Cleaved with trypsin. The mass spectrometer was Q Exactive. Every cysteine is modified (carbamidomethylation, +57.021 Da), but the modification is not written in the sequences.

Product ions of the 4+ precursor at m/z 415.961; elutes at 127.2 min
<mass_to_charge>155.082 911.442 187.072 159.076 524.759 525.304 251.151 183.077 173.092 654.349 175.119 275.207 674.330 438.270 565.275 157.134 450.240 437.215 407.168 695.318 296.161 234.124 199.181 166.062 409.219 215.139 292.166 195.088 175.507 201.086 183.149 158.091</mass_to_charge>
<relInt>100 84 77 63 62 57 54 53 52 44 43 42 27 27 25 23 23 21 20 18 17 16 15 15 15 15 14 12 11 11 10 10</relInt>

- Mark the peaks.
  275.207 y2 | 438.270 y3 | 525.304 y4 | 654.349 y5 | 911.442 y8 | 524.759 y9^2 | 674.330 y12^2 | 201.086 b2 | 183.077 b2-H2O | 296.161 b3-H2O | 173.092 a2 | 159.076 internal-GE-CO | 187.072 internal-GE | 195.088 internal-HG | 251.151 internal-IH | 292.166 internal-YK | 437.215 internal-GEIH

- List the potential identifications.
  EALGEIHGAEESYKK
Chance of being right: 0.99

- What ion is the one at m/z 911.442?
  The m/z 911.442 peak is y8, meaning the last 8 residues (GAEESYKK), charge 1+.